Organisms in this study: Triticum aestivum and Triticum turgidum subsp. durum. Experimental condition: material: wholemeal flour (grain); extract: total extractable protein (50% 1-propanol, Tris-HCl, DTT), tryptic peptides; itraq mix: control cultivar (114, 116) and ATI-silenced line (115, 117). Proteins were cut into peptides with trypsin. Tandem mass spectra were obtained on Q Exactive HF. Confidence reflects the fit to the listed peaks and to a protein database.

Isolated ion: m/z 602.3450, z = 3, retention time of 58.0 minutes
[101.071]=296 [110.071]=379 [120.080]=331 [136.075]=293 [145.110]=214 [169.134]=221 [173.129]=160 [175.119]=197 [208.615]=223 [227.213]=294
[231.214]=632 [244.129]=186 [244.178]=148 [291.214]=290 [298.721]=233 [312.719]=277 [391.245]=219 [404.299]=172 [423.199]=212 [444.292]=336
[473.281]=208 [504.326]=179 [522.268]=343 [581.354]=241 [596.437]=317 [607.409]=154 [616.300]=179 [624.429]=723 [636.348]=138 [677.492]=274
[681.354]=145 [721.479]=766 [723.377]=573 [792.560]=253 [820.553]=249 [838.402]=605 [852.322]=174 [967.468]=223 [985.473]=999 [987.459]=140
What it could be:
* [+144.1021]-RIPIPVFDSYGIGAR (high)
Modified residues: an iTRAQ 4-plex tag on the N-terminus | Theoretical neutral mass: 1804.0117 Da | Precursor mass error: +0.8 ppm | Bonds covered: 8 of 14 | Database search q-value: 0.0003 | Precursor neutral mass: 1804.013 Da
What each peak is:
- imm. F, 120.080
- imm. Y, 136.075
- cleaved tag, 145.110
- y1, 175.119
- b4^2, 312.719
- y5, 473.281
- a4, 596.437
- b4-17, 607.409
- b4, 624.429
- y6, 636.348
- b5, 721.479
- y7, 723.377
- a6, 792.560
- b6, 820.553
- y8, 838.402
- y9-18, 967.468
- y9, 985.473